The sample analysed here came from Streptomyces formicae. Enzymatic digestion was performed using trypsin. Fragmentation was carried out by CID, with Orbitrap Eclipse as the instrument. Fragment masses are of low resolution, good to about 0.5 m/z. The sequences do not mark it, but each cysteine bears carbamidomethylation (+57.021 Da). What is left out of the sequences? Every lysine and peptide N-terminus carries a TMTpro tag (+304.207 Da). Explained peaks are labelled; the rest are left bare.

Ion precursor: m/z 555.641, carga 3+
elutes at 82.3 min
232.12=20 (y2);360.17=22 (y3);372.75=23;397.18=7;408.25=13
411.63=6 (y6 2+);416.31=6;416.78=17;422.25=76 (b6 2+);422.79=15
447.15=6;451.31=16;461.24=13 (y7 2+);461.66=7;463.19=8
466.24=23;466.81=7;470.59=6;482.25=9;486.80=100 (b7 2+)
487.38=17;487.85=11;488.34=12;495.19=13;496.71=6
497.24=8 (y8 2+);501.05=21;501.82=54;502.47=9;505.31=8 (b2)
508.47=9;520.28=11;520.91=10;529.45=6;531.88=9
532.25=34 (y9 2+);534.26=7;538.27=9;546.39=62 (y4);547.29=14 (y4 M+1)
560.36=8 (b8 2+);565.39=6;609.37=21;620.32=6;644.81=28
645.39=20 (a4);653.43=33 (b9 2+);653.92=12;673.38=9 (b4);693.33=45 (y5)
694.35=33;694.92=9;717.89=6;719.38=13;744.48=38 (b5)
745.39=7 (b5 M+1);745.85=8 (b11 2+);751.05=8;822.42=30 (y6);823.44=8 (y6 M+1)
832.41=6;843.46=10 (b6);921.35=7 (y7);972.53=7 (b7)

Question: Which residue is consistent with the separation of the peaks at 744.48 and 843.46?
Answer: Gap of 98.98 observed, consistent with residue mass 99.07 for valine (V).

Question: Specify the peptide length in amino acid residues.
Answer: Its length is 12 residues.

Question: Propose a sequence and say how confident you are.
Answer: VTPAAVEFWQGR
Confidence in the match: 99%
Other contenders: none in contention

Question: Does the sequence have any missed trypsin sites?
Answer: No missed sites.

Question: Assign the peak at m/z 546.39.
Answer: m/z 546.39 is labelled y4, which refers to the last 4 residues (WQGR), charge 1+.

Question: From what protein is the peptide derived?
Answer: Pyridoxine/pyridoxamine 5'-phosphate oxidase (pdxH, A0A291QA67), residues 187 to 198.

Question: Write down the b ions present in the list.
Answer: b2, b4, b5, b6, b7, b8, b9 and b11.